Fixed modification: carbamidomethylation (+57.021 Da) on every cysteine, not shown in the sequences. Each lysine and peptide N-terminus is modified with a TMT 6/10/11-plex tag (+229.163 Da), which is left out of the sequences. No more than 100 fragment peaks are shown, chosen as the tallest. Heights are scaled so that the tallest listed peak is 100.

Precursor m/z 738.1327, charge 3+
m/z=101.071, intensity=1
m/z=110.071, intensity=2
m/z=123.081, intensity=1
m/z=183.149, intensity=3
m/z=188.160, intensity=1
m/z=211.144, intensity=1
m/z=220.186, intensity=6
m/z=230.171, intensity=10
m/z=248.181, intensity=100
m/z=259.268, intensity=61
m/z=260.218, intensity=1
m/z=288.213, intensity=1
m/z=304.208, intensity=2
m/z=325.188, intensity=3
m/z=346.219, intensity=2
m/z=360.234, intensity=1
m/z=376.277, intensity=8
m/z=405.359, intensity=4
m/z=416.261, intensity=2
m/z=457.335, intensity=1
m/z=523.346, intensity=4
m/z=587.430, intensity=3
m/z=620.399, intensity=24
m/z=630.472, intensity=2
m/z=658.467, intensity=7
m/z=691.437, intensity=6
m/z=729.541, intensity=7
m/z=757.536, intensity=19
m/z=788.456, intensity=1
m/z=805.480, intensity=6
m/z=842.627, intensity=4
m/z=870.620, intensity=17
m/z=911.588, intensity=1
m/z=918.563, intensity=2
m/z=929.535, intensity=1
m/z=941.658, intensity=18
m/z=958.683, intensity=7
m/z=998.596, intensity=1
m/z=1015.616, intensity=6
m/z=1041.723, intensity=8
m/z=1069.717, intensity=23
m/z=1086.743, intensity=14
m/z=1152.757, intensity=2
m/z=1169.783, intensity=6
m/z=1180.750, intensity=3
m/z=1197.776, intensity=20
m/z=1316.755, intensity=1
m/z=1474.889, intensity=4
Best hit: KAVIAQQPINAPFK
Estimated probability: 99%
PTMs: only the fixed ones
Calculated mass: 2211.3712 Da
Intensity explained: 51%
Protein: DNA-directed RNA polymerase subunit beta' (rpoC, P37871)
Organism: Bacillus subtilis
Precursor neutral mass: 2211.376 Da
Interpreted peaks: 101.071 = immonium Q | 183.149 = int(PI-CO) | 211.144 = int(PI) | 230.171 = whole tag | 325.188 = int(PIN) | 346.219 = y4++ | 376.277 = y1 | 523.346 = y2 | 587.430 = b1 | 620.399 = y3 | 630.472 = a2 | 658.467 = b2 | 691.437 = y4 | 729.541 = a3 | 757.536 = b3 | 788.456 = y5-NH3 | 805.480 = y5 | 842.627 = a4 | 870.620 = b4 | 918.563 = y6 | 941.658 = b5 | 998.596 = y7-NH3 | 1015.616 = y7 | 1041.723 = a6 | 1069.717 = b6 | 1169.783 = a7 | 1180.750 = b7-NH3 | 1197.776 = b7

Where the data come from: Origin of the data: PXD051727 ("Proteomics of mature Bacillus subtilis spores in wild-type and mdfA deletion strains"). The sample was sourced from Bacillus subtilis PY79. Conditions of this sample: strain: PY79; material: mature spores; extract: high pH reversed-phase peptide fraction; fraction: 8. Proteins were subjected to digestion with trypsin. Instrument of acquisition: Orbitrap Fusion.